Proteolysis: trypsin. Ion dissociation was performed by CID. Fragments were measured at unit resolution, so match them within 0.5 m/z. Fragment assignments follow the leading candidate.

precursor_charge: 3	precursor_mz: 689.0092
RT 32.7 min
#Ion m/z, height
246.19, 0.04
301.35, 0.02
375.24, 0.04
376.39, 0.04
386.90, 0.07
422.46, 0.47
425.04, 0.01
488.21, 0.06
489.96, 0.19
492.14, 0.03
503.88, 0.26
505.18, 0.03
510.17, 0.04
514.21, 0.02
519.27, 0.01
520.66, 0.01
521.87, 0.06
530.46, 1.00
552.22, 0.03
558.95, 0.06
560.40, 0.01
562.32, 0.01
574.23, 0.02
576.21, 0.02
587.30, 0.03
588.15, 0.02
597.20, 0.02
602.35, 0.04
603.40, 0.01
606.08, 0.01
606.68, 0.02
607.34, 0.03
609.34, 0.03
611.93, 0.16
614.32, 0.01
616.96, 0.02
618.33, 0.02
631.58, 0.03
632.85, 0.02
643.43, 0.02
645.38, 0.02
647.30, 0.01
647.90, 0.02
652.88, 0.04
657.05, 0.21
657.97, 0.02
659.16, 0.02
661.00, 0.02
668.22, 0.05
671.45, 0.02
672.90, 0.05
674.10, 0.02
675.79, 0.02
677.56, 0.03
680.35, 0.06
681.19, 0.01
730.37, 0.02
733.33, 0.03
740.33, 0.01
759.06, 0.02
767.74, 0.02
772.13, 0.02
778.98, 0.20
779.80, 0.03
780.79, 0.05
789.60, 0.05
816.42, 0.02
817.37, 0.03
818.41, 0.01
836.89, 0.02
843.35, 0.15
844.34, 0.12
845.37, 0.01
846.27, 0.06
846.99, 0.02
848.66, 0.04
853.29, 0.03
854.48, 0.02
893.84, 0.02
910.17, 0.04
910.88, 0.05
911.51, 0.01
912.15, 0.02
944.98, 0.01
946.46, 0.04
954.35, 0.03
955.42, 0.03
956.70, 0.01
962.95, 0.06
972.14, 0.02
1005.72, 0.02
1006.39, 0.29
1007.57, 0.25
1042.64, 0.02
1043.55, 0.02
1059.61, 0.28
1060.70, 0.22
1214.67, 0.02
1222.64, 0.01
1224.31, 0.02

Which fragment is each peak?
- 246.19: y2 +AR
- 375.24: y3 +E
- 488.21: y4 +L
- 587.30: y5 +V
- 1059.61: y9
- 530.46: y9^2+
- 611.93: y10^2+ +Y
- 514.21: b2 +[TMT6plex]-HF
- 843.35: b5 +EEA
- 422.46: b5^2+
- 1006.39: b6 +Y
- 503.88: b6^2+
- 552.22: b7^2+ +P
- 609.34: b8^2+ +N
- 1060.70: y9 M+1

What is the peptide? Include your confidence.
[TMT6plex]-HFEEAYPNC[Carbamidomethyl]TVLEAR
Match probability: 99%